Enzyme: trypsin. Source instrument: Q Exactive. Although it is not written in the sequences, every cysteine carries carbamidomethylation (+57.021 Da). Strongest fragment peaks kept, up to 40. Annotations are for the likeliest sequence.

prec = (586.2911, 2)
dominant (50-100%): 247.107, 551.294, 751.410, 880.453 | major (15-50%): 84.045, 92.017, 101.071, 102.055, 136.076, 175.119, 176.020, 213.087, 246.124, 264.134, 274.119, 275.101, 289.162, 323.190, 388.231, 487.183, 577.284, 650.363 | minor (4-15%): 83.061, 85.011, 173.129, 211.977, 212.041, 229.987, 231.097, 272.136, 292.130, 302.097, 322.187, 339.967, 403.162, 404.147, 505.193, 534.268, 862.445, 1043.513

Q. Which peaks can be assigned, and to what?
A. 84.045 Imm-E-18, 101.071 a1, 102.055 Imm-E, 136.076 Imm-Y, 175.119 y1, 213.087 int(ET-18), 231.097 int(ET), 264.134 a2, 272.136 y2-17, 274.119 b2-18, 275.101 b2-17, 289.162 y2, 292.130 b2, 388.231 y3, 403.162 b3-18, 404.147 b3-17, 505.193 b4-17, 534.268 y4-17, 551.294 y4, 577.284 parent-18^2, 650.363 y5, 751.410 y6, 862.445 y7-18, 880.453 y7, 1043.513 y8

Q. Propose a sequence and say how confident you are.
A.
1. QYETVYVNR (prob. 99%)

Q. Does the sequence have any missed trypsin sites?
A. None.

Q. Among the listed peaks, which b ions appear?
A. b2.